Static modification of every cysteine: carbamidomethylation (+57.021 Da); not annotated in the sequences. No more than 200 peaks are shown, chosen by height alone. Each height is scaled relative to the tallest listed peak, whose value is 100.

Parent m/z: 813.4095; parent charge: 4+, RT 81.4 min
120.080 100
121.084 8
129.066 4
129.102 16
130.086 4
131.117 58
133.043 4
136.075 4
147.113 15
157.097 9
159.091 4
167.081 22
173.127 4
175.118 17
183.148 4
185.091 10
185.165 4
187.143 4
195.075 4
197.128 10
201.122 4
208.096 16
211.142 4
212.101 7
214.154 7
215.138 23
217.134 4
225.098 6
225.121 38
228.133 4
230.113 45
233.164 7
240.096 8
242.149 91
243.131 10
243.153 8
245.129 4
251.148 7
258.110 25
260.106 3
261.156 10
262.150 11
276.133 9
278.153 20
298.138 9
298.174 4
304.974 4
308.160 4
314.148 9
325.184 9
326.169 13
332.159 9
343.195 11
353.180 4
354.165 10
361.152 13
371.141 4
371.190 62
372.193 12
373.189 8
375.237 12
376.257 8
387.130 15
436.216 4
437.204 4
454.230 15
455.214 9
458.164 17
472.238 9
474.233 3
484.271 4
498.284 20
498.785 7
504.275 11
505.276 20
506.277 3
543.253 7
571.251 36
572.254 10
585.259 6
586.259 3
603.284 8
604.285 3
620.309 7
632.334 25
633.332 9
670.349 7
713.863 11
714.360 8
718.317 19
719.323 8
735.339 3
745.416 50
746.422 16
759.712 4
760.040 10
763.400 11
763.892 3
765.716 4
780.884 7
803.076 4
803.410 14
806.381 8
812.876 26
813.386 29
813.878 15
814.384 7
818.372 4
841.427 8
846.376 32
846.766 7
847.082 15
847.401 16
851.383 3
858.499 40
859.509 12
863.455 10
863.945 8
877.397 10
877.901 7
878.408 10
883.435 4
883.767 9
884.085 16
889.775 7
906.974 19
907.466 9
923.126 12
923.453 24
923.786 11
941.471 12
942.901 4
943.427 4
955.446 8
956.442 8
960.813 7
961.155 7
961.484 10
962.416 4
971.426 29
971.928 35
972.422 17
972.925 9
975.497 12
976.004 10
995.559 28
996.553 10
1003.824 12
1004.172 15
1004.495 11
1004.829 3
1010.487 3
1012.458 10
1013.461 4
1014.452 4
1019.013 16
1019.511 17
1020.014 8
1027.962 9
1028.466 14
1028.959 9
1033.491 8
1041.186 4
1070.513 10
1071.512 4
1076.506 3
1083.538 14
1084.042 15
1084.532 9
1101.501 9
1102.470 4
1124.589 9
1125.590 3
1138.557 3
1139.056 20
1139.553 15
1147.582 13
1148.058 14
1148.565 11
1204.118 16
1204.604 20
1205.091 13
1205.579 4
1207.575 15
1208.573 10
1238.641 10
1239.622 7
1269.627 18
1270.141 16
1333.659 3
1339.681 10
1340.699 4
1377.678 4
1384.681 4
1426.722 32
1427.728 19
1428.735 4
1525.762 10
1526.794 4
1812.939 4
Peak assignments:
242.149: b2
371.190: b3
745.416: y6
230.113: int(TQ)
858.499: y7
225.121: b2-NH3
1426.722: y12
995.559: y8
632.334: y5
923.453: y24^3+i
215.138: int(LT)
1139.056: y20-NH3^2
498.284: y8^2
906.974: y16^2
1427.728: y12+i
1269.627: y22^2
175.118: y1
1019.511: y18^2+i
1204.118: y21^2
1019.013: y18^2
746.422: y6+i
1084.042: y19^2+i
1139.553: y20-NH3^2+i
1083.538: y19^2
361.152: int(TQM)
375.237: y3
859.509: y7+i
923.126: y24^3
975.497: y17^2
1003.824: y26^3
372.193: b3+i
262.150: y2
923.786: y24^3+2i
504.275: y4
763.400: y13^2
343.195: a3
713.863: y12^2
243.131: int(EL)
354.165: b3-NH3
1238.641: y10
1339.681: y11
197.128: int(LT-H2O)
961.484: y25^3+2i
976.004: y17^2+i
996.553: y8+i
863.455: y15^2
633.332: y5+i
1124.589: y9
472.238: int(QELT)
243.153: b2+i
714.360: y12^2+i
373.189: int(QML)
1020.014: y18^2+2i
670.349: y11^2
212.101: int(TQ-H2O)
214.154: a2
251.148: int(HL)
498.785: y8^2+i
961.155: y25^3+i
960.813: y25^3
225.098: int(SH)
803.076: y21^3
1812.939: y16
201.122: int(SL)
1428.735: y12+2i
187.143: int(LT-CO)
173.127: int(SL-CO)
245.129: int(ML)
308.160: y5-NH3^2
484.271: b4
217.134: int(ML-CO)
353.180: b3-H2O
474.233: int(LTQM)
1138.557: y20-H2O^2
1333.659: y23^2
260.106: int(QM)
1125.590: y9+i
Sequences that fit:
1. IQELTQMLQESHSSLVSTNEHLLQELSR | 99%
Theoretical neutral mass: 3249.6300 Da; Precursor error: -6.5 ppm; Bonds covered: 24 of 27; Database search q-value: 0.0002; Protein match: Centrosomal protein of 72 kDa (Cep72, Q9D3R3); Position in protein: 580-607; Species: Mus musculus; Observed mass: 3249.609 Da

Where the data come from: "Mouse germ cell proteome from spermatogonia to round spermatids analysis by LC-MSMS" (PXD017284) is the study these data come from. The sample was prepared from Mus musculus. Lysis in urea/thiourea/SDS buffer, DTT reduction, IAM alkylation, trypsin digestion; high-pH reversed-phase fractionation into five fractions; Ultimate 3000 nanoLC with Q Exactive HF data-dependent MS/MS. Conditions of this sample: material: male germ cells; fraction: fraction 4. The proteins were cleaved with trypsin. The peptide ions were fragmented by HCD; the mass spectrometer was Q Exactive HF.